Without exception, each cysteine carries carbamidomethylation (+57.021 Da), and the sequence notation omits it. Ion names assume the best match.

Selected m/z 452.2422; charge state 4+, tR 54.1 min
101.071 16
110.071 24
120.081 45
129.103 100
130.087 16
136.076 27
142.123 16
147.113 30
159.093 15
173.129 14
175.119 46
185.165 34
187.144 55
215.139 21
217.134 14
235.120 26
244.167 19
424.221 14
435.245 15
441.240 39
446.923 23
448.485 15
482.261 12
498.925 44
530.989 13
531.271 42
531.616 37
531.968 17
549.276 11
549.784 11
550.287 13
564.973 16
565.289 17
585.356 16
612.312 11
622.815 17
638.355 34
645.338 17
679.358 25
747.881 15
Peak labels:
  147.113 y1+ +K
  482.261 y4+ +ATY
  638.355 y6+ +GV
  441.240 y8++ +DK
  549.276 y10++ +TD
  622.815 y11++ +F
  679.358 y12++ +L
  747.881 y13++ +H
  498.925 y13+++
  531.271 y14+++ +P
  215.139 b2+ +IT
  129.103 y1-H2O+
  130.087 y1-NH3+
  187.144 a2+
  235.120 int(PH)
  110.071 imm. H
  120.081 imm. F
  136.076 imm. Y
Suggested sequence: ITPHLFTDDKGVATYK
Confidence: 0.99
Other contenders: -
Modified residues: none | Error: +2.1 ppm | Intensity explained: 59% | Measured neutral mass: 1804.940 Da | Residues the ladder does not order: I1-T2, T7-D8, D9-K10, G11-V12, A13-Y15

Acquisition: The sample: material: tempeh; extract: SDS lysate, S-Trap tryptic peptides. Proteolytic enzyme: trypsin. MS/MS on Orbitrap Exploris 480, fragmentation by HCD.